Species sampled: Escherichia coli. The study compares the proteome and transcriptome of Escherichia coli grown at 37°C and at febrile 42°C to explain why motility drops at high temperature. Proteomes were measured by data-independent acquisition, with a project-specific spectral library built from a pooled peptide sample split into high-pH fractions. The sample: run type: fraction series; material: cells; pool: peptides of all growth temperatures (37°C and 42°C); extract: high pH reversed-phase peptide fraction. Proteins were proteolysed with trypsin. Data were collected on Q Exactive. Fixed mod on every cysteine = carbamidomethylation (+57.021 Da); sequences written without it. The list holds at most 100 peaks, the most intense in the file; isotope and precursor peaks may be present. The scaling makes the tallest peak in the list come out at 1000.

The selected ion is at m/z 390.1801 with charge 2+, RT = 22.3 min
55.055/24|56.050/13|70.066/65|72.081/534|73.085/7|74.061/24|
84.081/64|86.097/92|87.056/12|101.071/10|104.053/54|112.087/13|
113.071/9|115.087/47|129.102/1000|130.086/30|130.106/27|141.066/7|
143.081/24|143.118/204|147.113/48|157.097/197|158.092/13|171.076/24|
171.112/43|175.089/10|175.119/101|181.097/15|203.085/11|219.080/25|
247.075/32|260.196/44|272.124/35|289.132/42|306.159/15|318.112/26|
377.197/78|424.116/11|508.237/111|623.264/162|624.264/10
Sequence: GVDMAMR, high, 99%
Modified residues: none | Share of listed intensity explained: 76% | Source protein: Bifunctional protein PutA (putA, P09546) | Protein positions: 247-253 | Taxon: Escherichia coli | Residues whose order the peaks leave open: G1-V2
Explained peaks:
m/z 175.119: y1 +R
m/z 306.159: y2 +M
m/z 377.197: y3 +A
m/z 508.237: y4 +M
m/z 623.264: y5 +D
m/z 157.097: b2 +GV
m/z 272.124: b3 +D
m/z 158.092: y1-NH3
m/z 289.132: y2-NH3
m/z 129.102: a2
m/z 175.089: internal MA-CO
m/z 203.085: internal MA
m/z 219.080: internal DM-CO
m/z 247.075: internal DM
m/z 318.112: internal DMA
m/z 72.081: immonium V
m/z 104.053: immonium M
m/z 112.087: immonium R-NH3
m/z 73.085: immonium V 13C
m/z 130.106: a2 13C
m/z 624.264: y5 13C